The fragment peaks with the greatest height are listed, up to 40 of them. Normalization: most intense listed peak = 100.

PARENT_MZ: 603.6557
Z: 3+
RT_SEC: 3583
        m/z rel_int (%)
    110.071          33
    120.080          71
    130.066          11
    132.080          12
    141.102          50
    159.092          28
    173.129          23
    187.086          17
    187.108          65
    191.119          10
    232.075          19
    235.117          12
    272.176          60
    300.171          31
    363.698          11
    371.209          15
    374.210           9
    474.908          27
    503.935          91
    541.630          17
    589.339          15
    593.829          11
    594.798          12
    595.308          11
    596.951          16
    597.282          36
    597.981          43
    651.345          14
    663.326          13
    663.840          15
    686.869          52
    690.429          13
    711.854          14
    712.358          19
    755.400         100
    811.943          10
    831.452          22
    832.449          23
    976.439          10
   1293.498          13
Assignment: WIHADRPQDFIAAIR (very likely)
Error: -1.6 ppm | Intensity explained: 53% | From protein: sn-1-specific diacylglycerol lipase ABHD11 (ABHD11, Q8NFV4) | Location: 288-302 | Organism: Homo sapiens | Observed mass: 1807.945 Da | Specificity: one end was not made by the enzyme | Stretches of unproven order: R6-D9, F10-R15
Ions assigned: 690.429 y6+, 593.829 y10++, 651.345 y11++, 686.869 y12++, 755.400 y13++, 503.935 y13+++, 811.943 y14++, 541.630 y14+++, 300.171 b2+, 272.176 a2+, 597.981 precursor-NH3+++, 110.071 imm. H, 120.080 imm. F, 159.092 imm. W

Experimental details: This one is from Homo sapiens. The digesting enzyme was trypsin. Instrument: Orbitrap Exploris 480; fragmentation: HCD.